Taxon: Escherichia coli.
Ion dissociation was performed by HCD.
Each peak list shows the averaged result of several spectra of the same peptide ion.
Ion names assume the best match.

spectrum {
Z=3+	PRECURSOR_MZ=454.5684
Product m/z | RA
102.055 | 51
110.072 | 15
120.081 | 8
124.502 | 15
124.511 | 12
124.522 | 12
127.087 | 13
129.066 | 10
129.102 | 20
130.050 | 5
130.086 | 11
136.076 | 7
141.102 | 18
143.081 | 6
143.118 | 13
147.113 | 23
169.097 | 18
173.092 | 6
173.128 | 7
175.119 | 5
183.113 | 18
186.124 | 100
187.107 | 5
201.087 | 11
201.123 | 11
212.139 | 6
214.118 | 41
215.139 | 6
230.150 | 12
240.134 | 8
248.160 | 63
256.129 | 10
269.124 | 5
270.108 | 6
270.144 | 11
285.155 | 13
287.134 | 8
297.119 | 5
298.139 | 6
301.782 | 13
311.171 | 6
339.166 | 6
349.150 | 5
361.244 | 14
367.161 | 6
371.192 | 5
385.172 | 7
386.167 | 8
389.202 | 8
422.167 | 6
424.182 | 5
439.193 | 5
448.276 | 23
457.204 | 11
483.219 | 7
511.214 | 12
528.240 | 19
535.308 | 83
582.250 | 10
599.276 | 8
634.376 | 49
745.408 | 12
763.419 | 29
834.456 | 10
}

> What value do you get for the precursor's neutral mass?
1360.683 Da, from (m/z − 1.00728) × 3.

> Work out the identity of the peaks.
y(1)	147.113
y(2)	248.160
y(3)	361.244
y(4)	448.276
y(5)	535.308
y(6)	634.376
y(7)	763.419
y(8)	834.456
b(2)	214.118
b(3)	285.155
b(5)	457.204
b(6)	528.240
b(7)	599.276
y(1)-H2O	129.102
y(1)-NH3	130.086
y(2)-H2O	230.150
y(7)-H2O	745.408
b(5)-H2O	439.193
b(6)-NH3	511.214
b(7)-NH3	582.250
a(2)	186.124
internal AG	129.066
internal AA	143.081
internal VS-H2O	169.097
internal AE-CO	173.092
internal SI-CO	173.128
internal SI-H2O	183.113
internal VS	187.107
internal AE	201.087
internal SI	201.123
internal IT	215.139
internal AAEV	371.192
internal SSIT	389.202
immonium E	102.055

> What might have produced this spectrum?
NVAGDAAEVSSITK
Est. probability: 99%

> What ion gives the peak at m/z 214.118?
The annotation at m/z 214.118 is b(2), which stands for the first 2 residues (NV), charge 1+.

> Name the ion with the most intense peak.
The signal at m/z 186.124 is annotated a(2): the first 2 residues (NV), charge 1+, minus CO.